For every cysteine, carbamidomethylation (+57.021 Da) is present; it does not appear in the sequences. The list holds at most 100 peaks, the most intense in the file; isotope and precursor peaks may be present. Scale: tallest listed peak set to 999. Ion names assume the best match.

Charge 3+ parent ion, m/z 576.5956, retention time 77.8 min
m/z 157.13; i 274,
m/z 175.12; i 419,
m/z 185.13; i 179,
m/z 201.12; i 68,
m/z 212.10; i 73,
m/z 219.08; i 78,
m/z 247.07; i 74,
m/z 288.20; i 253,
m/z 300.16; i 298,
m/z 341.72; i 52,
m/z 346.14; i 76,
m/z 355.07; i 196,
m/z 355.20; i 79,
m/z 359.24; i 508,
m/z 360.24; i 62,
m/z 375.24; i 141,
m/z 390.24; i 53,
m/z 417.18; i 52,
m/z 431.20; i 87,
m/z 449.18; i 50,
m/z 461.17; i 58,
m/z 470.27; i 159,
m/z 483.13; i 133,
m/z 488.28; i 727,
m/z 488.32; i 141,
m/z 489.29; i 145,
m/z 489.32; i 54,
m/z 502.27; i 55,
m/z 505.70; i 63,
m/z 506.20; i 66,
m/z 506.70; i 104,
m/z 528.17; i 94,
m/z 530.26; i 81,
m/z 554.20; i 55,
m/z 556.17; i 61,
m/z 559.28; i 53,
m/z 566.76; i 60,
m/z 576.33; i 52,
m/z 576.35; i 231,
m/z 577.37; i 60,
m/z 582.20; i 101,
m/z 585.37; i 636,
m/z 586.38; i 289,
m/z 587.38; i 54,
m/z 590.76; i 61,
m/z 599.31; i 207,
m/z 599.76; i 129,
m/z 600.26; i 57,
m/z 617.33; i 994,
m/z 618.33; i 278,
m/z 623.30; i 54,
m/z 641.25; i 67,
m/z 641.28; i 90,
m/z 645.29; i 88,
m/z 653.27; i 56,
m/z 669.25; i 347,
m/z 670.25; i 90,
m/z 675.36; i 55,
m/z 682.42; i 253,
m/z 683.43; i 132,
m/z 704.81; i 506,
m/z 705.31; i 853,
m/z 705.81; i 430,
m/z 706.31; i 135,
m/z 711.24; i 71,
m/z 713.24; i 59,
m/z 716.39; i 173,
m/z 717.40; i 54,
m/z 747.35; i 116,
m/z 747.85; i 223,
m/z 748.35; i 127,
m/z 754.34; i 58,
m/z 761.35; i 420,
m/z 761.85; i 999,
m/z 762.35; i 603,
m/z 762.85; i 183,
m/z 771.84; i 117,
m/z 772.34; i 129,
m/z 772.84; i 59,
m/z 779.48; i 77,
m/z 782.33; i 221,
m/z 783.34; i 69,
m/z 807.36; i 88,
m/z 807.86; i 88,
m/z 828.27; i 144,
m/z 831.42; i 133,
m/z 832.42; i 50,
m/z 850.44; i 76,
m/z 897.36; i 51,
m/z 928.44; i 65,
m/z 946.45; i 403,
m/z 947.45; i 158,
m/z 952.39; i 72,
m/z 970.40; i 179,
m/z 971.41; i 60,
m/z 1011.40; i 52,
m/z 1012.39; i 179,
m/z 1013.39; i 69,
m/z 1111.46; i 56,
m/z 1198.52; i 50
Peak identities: y1 +R (175.12), y2 +L (288.20), y3 +A (359.24), y4 +E (488.28), y5 +E (617.33), y6 +V (716.39), y7 +D (831.42), y8 +D[+23.9581] (970.40), y10 +DI (1198.52), y10²⁺ (599.76), y13²⁺ +DMV (772.34), b2 +LA (185.13), b3 +D (300.16), b4 +M (431.20), b5 +V (530.26), b6 +D (645.29), b8 +ID[+23.9581] (897.36), b9 +D (1012.39), b10 +V (1111.46), y4-H2O (470.27), y5-H2O (599.31), y8-H2O (952.39), y10-H2O²⁺ (590.76), a2 (157.13), a5 (502.27), int DMV (346.14), int ADMV (417.18), int DMVD (461.17), int DID[+23.9581]D (483.13), y3 M+1 (360.24), y4 M+1 (489.29), y10²⁺ M+1 (600.26), y5 M+1 (618.33), y6 M+1 (717.40), y13²⁺ M+1 (772.84), y7 M+1 (832.42), y8 M+1 (971.41), b9 M+1 (1013.39)
Proposed sequence: LADMVDIDDVEEALR and an aluminium ion in place of three protons (+23.958 Da), position not fixed by the fragments
Estimated confidence: good, 90%
Source protein: DNA replication licensing factor MCM7 (MCM7, P38132); Protein positions: 704-718; Taxon: Saccharomyces cerevisiae

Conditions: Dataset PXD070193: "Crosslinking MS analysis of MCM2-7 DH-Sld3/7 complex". The sample was obtained from Saccharomyces cerevisiae. Recorded for this sample: run type: fraction series; material: purified MCM2-7 double hexamer-Sld3/Sld7 protein complex; treatment: BS3 crosslinking; dose: 5 mM BS3; extract: tryptic peptides, size exclusion enriched crosslinked peptides; fraction: SEC fraction 8. The peptides come from proteins digested with trypsin. Instrument of acquisition: Orbitrap Fusion Lumos.